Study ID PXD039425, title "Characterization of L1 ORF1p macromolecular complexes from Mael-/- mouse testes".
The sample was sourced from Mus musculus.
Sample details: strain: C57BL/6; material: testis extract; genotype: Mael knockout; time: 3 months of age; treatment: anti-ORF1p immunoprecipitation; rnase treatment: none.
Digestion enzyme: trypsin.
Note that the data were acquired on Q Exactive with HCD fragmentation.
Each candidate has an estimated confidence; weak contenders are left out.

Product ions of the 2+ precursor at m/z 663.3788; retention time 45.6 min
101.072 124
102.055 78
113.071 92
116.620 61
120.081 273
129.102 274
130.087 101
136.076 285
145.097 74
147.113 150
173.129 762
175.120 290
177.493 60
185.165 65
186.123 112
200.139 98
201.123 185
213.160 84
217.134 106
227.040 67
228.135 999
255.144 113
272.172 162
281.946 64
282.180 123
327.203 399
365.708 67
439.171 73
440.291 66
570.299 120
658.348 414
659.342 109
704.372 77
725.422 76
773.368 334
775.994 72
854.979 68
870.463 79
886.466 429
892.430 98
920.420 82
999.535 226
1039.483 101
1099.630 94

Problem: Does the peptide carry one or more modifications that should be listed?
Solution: No, none.

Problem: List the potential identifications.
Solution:
  LNVLLDGTEVPR - 0.99

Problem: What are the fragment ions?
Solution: E immonium = 102.055; y1 = 175.120; internal-VL-28 = 185.165; a2 = 200.139; internal-VL = 213.160; b2 = 228.135; y2-17 = 255.144; y2 = 272.172; b3 = 327.203; b4 = 440.291; y6 = 658.348; b7 = 725.422; y7 = 773.368; y8 = 886.466; y9 = 999.535

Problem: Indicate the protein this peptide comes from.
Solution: Testis expressed 13B (Tex13b, Q99MW5), residues 48 to 59.

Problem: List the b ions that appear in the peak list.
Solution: b2, b3, b4 and b7.